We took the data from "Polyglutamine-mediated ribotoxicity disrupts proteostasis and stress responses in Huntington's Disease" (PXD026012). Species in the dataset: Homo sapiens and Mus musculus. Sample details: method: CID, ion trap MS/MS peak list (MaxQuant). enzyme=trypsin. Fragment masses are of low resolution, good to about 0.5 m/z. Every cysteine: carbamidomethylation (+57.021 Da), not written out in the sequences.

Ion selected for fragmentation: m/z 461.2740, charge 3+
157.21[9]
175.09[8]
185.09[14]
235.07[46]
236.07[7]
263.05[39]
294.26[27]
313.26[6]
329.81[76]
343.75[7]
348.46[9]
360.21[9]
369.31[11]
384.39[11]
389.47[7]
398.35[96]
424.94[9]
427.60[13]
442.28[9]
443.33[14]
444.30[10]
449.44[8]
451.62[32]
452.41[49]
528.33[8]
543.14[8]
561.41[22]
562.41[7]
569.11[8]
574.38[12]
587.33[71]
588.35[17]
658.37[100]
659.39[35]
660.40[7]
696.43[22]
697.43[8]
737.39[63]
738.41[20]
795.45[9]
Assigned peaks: y5 at 587.33, y5^2+ at 294.26, y6^2+ at 343.75, y8^2+ at 427.60, b4 at 528.33, b5^2+ at 313.26, b6 at 696.43, b7 at 795.45, b7^2+ at 398.35, b7-18^2+ at 389.47, y5 isotope at 588.35, b6 isotope at 697.43
Candidates:
- K[Carbamyl]KEVPAVPETLK [25%]
- KK[Carbamyl]EVPAVPETLK [10%]
- none of these [65%]
The fragments leave the site open.
Measured neutral mass: 1380.800 Da